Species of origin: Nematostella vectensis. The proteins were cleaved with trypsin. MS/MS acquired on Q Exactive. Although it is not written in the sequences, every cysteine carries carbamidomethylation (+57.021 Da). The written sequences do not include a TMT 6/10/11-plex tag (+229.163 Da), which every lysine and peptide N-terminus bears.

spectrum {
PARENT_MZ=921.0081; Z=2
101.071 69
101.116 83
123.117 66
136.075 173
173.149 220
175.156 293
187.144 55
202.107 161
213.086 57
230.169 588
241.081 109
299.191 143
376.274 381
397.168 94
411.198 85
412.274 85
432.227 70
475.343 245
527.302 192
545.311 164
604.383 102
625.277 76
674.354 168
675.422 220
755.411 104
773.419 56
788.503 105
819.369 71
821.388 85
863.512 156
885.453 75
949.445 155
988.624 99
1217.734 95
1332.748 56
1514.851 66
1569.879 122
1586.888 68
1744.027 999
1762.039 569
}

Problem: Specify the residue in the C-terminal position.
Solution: Lysine, K.

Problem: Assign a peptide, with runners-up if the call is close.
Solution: {"S(+79.97)LDLDSIIAEVK": "secure, 99%"}

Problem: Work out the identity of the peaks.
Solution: 376.274 is y1, 475.343 is y2, 604.383 is y3, 675.422 is y4, 788.503 is y5, 988.624 is y7, 397.168 is b1, 625.277 is b3, 412.274 is b2-H3PO4, 527.302 is b3-H3PO4, 755.411 is b5-H3PO4, 230.169 is tag ion

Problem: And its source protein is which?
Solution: Keratin, type II cytoskeletal 1 (KRT1, P04264, Homo sapiens), residues 344 to 355.

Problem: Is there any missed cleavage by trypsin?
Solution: No missed cleavages.

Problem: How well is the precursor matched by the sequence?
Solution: The calculated m/z equals 921.0073; accordingly, the error equals +0.9 ppm.